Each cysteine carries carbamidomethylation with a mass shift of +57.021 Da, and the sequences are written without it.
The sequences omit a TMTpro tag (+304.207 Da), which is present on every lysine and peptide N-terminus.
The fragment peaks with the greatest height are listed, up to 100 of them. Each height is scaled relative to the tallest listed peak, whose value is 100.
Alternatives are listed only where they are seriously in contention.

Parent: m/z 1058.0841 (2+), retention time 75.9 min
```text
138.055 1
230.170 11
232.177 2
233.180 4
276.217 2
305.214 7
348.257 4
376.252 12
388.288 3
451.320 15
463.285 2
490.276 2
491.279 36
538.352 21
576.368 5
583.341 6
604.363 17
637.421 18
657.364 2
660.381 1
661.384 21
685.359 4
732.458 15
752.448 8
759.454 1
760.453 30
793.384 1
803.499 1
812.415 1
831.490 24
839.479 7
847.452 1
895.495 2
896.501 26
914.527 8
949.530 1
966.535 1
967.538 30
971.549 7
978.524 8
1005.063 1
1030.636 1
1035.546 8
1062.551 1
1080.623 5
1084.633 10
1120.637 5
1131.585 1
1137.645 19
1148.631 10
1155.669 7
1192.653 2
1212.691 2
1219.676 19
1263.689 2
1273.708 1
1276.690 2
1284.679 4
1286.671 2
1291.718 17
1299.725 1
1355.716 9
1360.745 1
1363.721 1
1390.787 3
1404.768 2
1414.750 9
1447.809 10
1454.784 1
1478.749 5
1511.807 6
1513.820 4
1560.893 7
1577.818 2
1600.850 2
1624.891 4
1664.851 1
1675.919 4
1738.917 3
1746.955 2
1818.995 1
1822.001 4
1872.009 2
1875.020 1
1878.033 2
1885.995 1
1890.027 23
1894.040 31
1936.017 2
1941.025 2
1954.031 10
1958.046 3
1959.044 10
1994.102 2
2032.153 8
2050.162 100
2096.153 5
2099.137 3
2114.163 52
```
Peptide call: ADIGVAM(+15.99)GIAGSDVSK (secure, 99%)
Modified residues: oxidation on M7
Theoretical neutral mass: 2114.1539 Da
Precursor error: -0.1 ppm
Share of listed intensity explained: 60%
Bonds covered: 15 of 15
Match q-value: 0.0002
Protein's organism: Rattus norvegicus
Explained peaks: whole tag at 305.214, a1 at 348.257, b1 at 376.252, y1 at 451.320, a2 at 463.285, b2 at 491.279, y2 at 538.352, a3 at 576.368, b3 at 604.363, y3 at 637.421, b4 at 661.384, a5 at 732.458, y4 at 752.448, b5 at 760.453, a6 at 803.499, b6 at 831.490, y5 at 839.479, y6 at 896.501, b7-CH4SO at 914.527, y7-H2O at 949.530, y7 at 967.538, b8-CH4SO at 971.549, b7 at 978.524, b8 at 1035.546, y8 at 1080.623, b9-CH4SO at 1084.633, a9 at 1120.637, y9 at 1137.645, b9 at 1148.631, b10-CH4SO at 1155.669, b11-CH4SO at 1212.691, b10 at 1219.676, b11 at 1276.690, y10 at 1284.679, y11-CH4SO at 1291.718, b12-CH4SO at 1299.725, y11 at 1355.716, b12 at 1363.721, y12-CH4SO at 1390.787, b13-CH4SO at 1414.750, y13-CH4SO at 1447.809, y12 at 1454.784, b13 at 1478.749, y13 at 1511.807, b14-CH4SO at 1513.820, y14-CH4SO at 1560.893, b14 at 1577.818, b15-CH4SO at 1600.850, y14 at 1624.891, b15 at 1664.851, y15-CH4SO at 1675.919

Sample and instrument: Sampled organism(s): Rattus norvegicus. Sample details: material: hippocampus; time: young adult (8 weeks old at start); tmt mix: ethanol gavage and water gavage rats; fraction: 5. The proteins had been digested by trypsin. Data acquired on Q Exactive HF.